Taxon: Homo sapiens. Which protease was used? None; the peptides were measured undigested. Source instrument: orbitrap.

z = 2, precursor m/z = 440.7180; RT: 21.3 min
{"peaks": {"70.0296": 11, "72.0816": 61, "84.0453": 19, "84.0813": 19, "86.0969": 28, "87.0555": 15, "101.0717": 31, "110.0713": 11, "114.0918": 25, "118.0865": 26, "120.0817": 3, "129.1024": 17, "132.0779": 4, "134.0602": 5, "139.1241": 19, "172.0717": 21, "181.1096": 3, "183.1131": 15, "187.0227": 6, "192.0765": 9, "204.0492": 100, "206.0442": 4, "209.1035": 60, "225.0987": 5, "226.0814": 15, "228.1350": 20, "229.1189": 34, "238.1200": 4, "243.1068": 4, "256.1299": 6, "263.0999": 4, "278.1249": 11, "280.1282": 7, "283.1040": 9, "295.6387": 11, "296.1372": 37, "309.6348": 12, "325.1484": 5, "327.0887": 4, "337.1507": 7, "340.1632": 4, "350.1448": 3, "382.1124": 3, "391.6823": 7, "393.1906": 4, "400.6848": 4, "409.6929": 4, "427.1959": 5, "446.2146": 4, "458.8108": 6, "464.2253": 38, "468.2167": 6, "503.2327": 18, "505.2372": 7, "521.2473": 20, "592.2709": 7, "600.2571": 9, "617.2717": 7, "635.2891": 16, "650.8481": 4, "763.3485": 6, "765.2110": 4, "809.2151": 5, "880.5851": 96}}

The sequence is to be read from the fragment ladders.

The 2+ precursor ion, m/z 440.7180, has neutral mass 879.421 Da.

Beginning at a proton (1.007), read the b ions from the N-terminus:
b2 209.1035: +208.0962 = a gap that may be A + H (this step gives no order)
b3 296.1372: +87.0337 = S
b4 393.1906: +97.0534 = P
b5 464.2253: +71.0347 = A
b6 521.2473: +57.0220 = G
b7 635.2891: +114.0418 = N
b8 763.3485: +128.0594 = Q
The whole peptide (MH+ - H2O) lies 99.07 above the last b ion, matching V

Sequence with mass gaps: {208.0962}SPAGNQV.

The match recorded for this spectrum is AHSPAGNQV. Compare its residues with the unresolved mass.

208.0962: AH, 208.096 by calculation
The peptide's calculated mass is 879.420 Da.

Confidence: high, 99%
Fragment ions: imm(V) at 72.0816 | imm(Q-NH3) at 84.0453 | imm(N) at 87.0555 | imm(Q) at 101.0717 | imm(H) at 110.0713 | y1 at 118.0865 | a2 at 181.1096 | b2 at 209.1035 | y2-H2O at 228.1350 | y2-NH3 at 229.1189 | SPA-H2O internal at 238.1200 | AGN internal at 243.1068 | SPA internal at 256.1299 | b3-H2O at 278.1249 | b3 at 296.1372 | b7-NH3++ at 309.6348 | PAGN internal at 340.1632 | b4 at 393.1906 | b5-H2O at 446.2146 | b5 at 464.2253 | b6-H2O at 503.2327 | b6 at 521.2473 | b7 at 635.2891 | b8 at 763.3485